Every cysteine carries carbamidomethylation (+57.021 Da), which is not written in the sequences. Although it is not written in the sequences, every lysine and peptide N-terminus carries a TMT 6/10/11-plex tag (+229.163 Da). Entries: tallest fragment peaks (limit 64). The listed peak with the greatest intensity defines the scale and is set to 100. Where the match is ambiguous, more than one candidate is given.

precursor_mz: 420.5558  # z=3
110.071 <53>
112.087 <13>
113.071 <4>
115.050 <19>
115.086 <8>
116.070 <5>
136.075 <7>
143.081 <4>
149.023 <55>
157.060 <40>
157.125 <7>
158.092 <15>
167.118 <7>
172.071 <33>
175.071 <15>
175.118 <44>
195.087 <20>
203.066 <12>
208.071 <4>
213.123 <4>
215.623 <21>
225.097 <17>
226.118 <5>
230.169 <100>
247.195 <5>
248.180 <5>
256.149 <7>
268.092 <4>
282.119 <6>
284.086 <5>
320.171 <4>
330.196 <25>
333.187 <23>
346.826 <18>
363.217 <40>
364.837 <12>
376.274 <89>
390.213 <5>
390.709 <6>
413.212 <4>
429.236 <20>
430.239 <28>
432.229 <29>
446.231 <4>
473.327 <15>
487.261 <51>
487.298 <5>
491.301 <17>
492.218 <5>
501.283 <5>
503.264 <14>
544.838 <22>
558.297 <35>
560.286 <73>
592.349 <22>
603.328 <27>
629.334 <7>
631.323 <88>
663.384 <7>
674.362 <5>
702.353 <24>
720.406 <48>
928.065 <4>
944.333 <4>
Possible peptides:
#1 SDAGAAAGPASR 99%
Modified residues: only the fixed ones; Theoretical neutral mass: 1258.6469 Da; Taxon: Chlamydomonas reinhardtii; Precursor neutral mass: 1258.646 Da; Residues whose order the peaks leave open: S1-D2, A10-S11
Identified fragments:
- 175.12: y1
- 333.19: y3
- 430.24: y4
- 215.62: y4^2
- 487.26: y5
- 558.30: y6
- 629.33: y7
- 432.23: b2
- 503.26: b3
- 560.29: b4
- 631.32: b5
- 702.35: b6
- 158.09: y1-17
- 413.21: y4-17
- 603.33: a5
- 674.36: a6
- 226.12: internal AGP
- 112.09: imm(R-17)
- 230.17: whole tag

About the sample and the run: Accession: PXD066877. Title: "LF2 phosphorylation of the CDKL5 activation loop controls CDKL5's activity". Sample organism: Chlamydomonas reinhardtii. Experimental condition: method: TMT 6-plex, Q Exactive Plus. Enzyme used for proteolysis: trypsin. Fragmentation was carried out by HCD.